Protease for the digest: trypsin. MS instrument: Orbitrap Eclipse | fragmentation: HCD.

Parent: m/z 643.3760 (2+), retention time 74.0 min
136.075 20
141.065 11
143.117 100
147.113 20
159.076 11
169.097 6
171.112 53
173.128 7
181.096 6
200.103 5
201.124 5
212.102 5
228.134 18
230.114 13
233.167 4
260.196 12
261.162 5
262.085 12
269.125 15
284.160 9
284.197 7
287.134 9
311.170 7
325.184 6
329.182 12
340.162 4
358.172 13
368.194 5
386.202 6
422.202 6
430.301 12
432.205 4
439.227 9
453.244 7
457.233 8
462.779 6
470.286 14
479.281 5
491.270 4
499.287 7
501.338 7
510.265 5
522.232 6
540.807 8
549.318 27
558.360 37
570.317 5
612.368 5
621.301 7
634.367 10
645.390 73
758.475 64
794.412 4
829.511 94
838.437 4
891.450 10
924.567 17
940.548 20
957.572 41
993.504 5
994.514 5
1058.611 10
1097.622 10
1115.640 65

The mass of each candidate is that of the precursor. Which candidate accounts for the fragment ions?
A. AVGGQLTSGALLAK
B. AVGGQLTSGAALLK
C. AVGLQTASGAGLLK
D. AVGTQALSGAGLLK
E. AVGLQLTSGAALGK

The answer is D, AVGTQALSGAGLLK. Matched b and y ions stand at 5 for A, 6 for B, 11 for C, 15 for D and 5 for E.

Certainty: 0.99
Labelled peaks:
* 147.113 = y1
* 260.196 = y2
* 430.301 = y4
* 501.338 = y5
* 558.360 = y6
* 645.390 = y7
* 758.475 = y8
* 829.511 = y9
* 957.572 = y10
* 1058.611 = y11
* 1115.640 = y12
* 171.112 = b2
* 228.134 = b3
* 329.182 = b4
* 457.233 = b5
* 940.548 = y10-17
* 470.286 = y10-18^2
* 1097.622 = y12-18
* 549.318 = y12-18^2
* 311.170 = b4-18
* 439.227 = b5-18
* 510.265 = b6-18
* 838.437 = b10-18
* 143.117 = a2
* 634.367 = precursor-18^2
* 141.065 = internal-GT-18
* 159.076 = internal-GT
* 173.128 = internal-LS-28
* 200.103 = internal-QA
* 201.124 = internal-LS
* 212.102 = internal-TQ-18
* 230.114 = internal-TQ
* 269.125 = internal-GTQ-18
* 284.197 = internal-GLL
* 287.134 = internal-GTQ
* 358.172 = internal-GTQA
* 386.202 = internal-VGTQ